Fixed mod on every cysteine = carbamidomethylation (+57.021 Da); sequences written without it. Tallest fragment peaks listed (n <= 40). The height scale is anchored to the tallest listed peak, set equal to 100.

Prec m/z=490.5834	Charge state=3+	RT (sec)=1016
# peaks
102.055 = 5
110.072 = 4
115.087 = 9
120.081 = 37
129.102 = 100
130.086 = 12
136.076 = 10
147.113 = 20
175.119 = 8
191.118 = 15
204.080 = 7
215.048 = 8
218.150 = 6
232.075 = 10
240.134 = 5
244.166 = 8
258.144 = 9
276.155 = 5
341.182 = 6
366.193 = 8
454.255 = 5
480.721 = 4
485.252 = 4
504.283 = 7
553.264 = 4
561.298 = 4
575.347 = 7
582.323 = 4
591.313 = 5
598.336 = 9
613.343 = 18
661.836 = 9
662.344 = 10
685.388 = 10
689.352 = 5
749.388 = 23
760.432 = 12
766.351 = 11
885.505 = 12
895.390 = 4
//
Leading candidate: FFREADETQKAK - probable
Chemical formula: C65H100N18O21 | Mass error: -1.8 ppm | Protein: glutathione transferase (100116992, K7J2N2) | Position in protein: 105-116 | Species: Nasonia vitripennis | Stretches of unproven order: F2-D6, T8-K10
Peak annotations: [(147.113, "y1"), (218.150, "y2"), (575.347, "y5"), (661.836, "y11^2"), (766.351, "b6"), (895.390, "b7"), (129.102, "y1-H2O"), (130.086, "y1-NH3"), (102.055, "E immonium"), (120.081, "F immonium"), (662.344, "y11^2 M+1")]

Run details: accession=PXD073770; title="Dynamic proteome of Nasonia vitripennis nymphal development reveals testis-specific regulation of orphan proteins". Source organism: Nasonia vitripennis. The peptides result from digestion with trypsin. Mass spectrometer used: Q Exactive HF.